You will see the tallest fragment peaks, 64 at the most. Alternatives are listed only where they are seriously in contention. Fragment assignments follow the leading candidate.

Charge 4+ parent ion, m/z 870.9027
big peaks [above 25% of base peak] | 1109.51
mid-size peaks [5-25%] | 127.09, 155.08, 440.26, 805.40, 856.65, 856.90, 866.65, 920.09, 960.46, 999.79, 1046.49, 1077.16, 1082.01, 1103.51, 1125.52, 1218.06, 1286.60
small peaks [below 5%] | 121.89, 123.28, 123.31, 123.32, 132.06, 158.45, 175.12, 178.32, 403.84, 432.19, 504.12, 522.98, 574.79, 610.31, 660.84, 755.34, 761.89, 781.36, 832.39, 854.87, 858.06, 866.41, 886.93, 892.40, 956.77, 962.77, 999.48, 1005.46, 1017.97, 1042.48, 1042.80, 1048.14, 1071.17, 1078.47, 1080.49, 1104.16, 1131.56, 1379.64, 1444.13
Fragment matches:
a2	127.09
b2	155.08
y1	175.12
y4	440.26
y10++	574.79
y11++	610.31
y12++	660.84
int. PSQQQW	755.34
y14++	761.89
y15++	805.40
y30++++	832.39
b16++	854.87
y31++++	856.65
y31++++ 13C	856.90
y24+++	858.06
precursor-H2O++++	866.41
precursor-NH3++++	866.65
y16++	886.93
b8-NH3	892.40
y25+++	920.09
y17++	960.46
y26+++	962.77
y27+++	1005.46
y18++	1017.97
b9	1046.49
y28+++	1048.14
y29+++	1077.16
y20++	1082.01
b10	1103.51
y30+++	1109.51
y21++	1125.52
y10-NH3	1131.56
y23++	1218.06
y24++	1286.60
y25++	1379.64
First choice: GPPSQQQWHGQSAGDFYSTTTAPPRDNEPPAR
Posterior probability: 0.99
Modifications: none
Chemical formula: C150H218N46O51
Calculated mass: 3479.5879 Da
Precursor mass error: -1.8 ppm
Bond coverage: 22 of 31
Organism: Rhodotorula toruloides
Residues the ladder does not order: A13-G14, P23-E28, P29-A31

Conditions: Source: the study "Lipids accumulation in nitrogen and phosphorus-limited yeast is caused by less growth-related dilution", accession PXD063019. The study's record names Yarrowia lipolytica and Rhodotorula toruloides. Enzyme used for proteolysis: trypsin. The peptide ions were fragmented by HCD.